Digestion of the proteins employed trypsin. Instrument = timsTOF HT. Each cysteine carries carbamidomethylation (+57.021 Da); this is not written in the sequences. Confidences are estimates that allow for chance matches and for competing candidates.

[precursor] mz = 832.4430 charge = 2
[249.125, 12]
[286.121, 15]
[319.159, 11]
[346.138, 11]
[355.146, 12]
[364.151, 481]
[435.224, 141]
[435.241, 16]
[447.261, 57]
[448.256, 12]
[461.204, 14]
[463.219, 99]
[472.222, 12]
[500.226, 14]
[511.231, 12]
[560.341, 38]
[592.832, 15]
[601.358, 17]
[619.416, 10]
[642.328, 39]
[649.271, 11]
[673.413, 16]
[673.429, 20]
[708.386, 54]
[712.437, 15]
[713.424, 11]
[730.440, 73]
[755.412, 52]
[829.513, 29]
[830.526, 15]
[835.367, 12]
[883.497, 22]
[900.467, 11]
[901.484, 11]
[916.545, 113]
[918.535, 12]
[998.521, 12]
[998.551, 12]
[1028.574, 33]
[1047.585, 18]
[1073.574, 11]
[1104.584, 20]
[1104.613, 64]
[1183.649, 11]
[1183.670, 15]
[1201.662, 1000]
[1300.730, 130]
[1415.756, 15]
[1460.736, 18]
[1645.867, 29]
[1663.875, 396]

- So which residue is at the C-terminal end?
  K (lysine).

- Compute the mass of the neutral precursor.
  Neutral mass: 1662.871 Da; formula: (m/z − 1.00728) × 2.

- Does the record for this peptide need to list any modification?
  No, nothing to report.

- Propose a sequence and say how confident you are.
  TFDVPGMSVGIIKDGK (0.99)

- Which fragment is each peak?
  249.125: b2, 286.121: PGM internal, 319.159: y3, 346.138: b3-H2O, 364.151: b3, 435.224: a4, 447.261: y4, 463.219: b4, 472.222: PGMSV internal, 560.341: y5, 592.832: y12-NH3++, 673.429: y6, 708.386: y14++, 712.437: y7-H2O, 713.424: y7-NH3, 730.440: y7, 829.513: y8, 835.367: b8, 916.545: y9, 1047.585: y10, 1104.613: y11, 1183.649: y12-H2O, 1201.662: y12, 1300.730: y13, 1415.756: y14, 1460.736: b14, 1663.875: parent

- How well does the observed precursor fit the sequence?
  The calculated m/z comes out at 832.4398, for an error of +3.8 ppm.

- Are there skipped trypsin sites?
  1, namely after K13.